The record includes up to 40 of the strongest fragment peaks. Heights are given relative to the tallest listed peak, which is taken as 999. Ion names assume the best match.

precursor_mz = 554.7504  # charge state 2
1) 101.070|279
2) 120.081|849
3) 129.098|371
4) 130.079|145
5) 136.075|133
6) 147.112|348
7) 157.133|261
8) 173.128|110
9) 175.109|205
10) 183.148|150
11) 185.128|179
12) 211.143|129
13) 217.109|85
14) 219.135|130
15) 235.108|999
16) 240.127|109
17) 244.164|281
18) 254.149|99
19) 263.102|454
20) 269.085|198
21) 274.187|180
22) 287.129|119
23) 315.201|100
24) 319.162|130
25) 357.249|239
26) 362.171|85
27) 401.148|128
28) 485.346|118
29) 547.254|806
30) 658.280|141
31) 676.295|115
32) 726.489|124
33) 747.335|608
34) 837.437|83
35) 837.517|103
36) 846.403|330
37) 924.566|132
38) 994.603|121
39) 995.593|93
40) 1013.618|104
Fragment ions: y1 +K = 147.11, y3 +GD = 319.16, y5 +PM = 547.25, y6 +E = 676.30, y7 +A = 747.34, y8 +V = 846.40, b2 +DF = 263.10, b3 +V = 362.17, y6-H2O = 658.28, a2 = 235.11, int PMGD = 401.15, imm. F = 120.08
What it could be:
* DFVAEPMGDK [99%]
Chemical formula: C48H73N11O17S | Calculated monoisotopic mass: 1107.4907 Da | Precursor mass error: -4.0 ppm | Share of listed intensity explained: 53% | Cleavages seen: 6 of 9 | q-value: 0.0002 | Measured neutral mass: 1107.486 Da | Order not shown by the fragments: D1-F2, P6-M7, G8-D9

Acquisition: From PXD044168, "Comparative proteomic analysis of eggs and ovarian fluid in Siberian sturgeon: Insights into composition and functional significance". Organism: Acipenser baerii. Proteins were cut into peptides with trypsin. Instrument for these spectra: Orbitrap Exploris 480.